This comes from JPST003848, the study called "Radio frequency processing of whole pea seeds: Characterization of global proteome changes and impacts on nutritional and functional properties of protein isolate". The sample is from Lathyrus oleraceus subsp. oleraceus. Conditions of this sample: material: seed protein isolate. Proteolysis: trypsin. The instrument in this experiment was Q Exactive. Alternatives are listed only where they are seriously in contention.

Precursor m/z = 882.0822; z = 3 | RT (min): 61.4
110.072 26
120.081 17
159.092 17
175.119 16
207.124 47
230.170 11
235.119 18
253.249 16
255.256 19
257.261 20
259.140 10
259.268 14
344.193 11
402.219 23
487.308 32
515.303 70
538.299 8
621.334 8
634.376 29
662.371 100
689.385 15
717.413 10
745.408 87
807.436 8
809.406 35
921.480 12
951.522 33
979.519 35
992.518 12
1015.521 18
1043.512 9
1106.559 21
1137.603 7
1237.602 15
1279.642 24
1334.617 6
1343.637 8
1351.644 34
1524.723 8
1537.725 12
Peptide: (+229.16)-DGIFM(+15.99)PHWNM(+15.99)NANSVMYVTR (weak); or (+229.16)-DGIFM(+15.99)PHWNMNANSVM(+15.99)YVTR (very weak)
The doubt is over which residue is modified.
Taxon: Pisum sativum
Neutral mass: 2643.225 Da
Peak labels, taking the likeliest candidate:
imm(H) 110.072
imm(F) 120.081
imm(W) 159.092
y1+ 175.119
int PH-CO 207.124
intact tag 230.170
int PH 235.119
y2-NH3+ 259.140
b2+ 402.219
a3+ 487.308
b3+ 515.303
y4+ 538.299
a4+ 634.376
b4+ 662.371
b5-CH4SO+ 745.408
b5+ 809.406
b7-CH4SO+ 979.519
a7+ 1015.521
b7+ 1043.512
y11-CH4SO+ 1237.602
b9-CH4SO+ 1279.642
b9+ 1343.637
y12-CH4SO+ 1351.644
y13-CH4SO+ 1537.725